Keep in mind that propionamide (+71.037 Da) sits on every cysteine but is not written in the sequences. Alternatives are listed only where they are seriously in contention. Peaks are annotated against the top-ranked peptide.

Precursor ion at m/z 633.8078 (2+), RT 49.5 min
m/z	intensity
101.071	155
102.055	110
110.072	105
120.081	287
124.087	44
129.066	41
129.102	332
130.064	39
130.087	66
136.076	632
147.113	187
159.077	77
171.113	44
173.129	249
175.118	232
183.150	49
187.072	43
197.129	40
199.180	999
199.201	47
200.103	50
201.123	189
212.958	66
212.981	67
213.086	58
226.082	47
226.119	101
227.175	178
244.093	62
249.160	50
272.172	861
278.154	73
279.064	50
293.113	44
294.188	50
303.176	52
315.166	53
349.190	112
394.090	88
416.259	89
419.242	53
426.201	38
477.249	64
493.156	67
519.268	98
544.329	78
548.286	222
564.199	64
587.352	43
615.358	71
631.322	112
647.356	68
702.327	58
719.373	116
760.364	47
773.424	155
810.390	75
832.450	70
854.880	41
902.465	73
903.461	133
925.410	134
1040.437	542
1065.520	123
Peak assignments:
147.113,y1 +K
278.154,y2 +M
349.190,y3 +A
477.249,y4 +Q
548.286,y5 +A
647.356,y6 +V
810.390,y7 +M[Dioxidation]
925.410,y8 +D
1040.437,y9 +D
227.175,b2 +LI
129.102,y1-H2O
130.087,y1-NH3
199.180,a2
394.090,int DDM[Dioxidation]
493.156,int DDM[Dioxidation]V
101.071,immonium Q
Proposed peptide: LIDDM[Dioxidation]VAQAMK 0.90
Formula: C52H91N13O19S2
Theoretical neutral mass: 1265.5996 Da
Mass error: +1.2 ppm
Share of listed intensity explained: 39%
Bonds covered: 9 of 10
Protein match: Isocitrate dehydrogenase [NADP] cytoplasmic (IDH1, Q9XSG3)
Protein positions: 250-260
Organism: Bos taurus
Residues the ladder does not order: none

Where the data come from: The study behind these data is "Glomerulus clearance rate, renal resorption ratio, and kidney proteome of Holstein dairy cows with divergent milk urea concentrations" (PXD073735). Sample from Bos taurus. The proteins had been digested by trypsin. Mass spectrometer: Q Exactive HF.